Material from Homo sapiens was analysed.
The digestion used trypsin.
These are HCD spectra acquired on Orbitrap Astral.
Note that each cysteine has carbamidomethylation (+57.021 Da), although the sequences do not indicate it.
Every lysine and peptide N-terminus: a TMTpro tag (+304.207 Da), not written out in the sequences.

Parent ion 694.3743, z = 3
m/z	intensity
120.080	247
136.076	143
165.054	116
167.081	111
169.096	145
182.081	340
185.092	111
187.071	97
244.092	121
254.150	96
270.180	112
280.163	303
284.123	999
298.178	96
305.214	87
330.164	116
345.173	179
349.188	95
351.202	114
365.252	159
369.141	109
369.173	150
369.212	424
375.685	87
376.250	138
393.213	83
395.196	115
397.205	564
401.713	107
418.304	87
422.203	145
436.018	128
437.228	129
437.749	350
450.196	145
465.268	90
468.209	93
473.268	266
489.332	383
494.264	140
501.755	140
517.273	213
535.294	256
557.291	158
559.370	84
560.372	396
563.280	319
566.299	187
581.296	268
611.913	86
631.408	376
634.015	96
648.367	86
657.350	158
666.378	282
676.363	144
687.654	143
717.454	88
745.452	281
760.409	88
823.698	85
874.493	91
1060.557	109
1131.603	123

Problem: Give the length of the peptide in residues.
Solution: 18 amino acid residues.

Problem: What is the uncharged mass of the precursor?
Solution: With 1.00728 as the proton mass, (m/z − 1.00728) × 3 = 2080.101 Da.

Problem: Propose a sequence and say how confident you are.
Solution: AIAANEADAVTLDAGLVY, firm

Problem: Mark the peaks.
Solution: 136.076 is imm(Y); 182.081 is y1+; 244.092 is DAG internal; 270.180 is GLV internal; 305.214 is tag ion; 330.164 is TLD internal; 376.250 is b1+; 489.332 is b2+; 560.372 is b3+; 631.408 is b4+; 717.454 is a5+; 745.452 is b5+; 874.493 is b6+; 1060.557 is b8+; 1131.603 is b9+

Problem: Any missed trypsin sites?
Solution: No missed sites.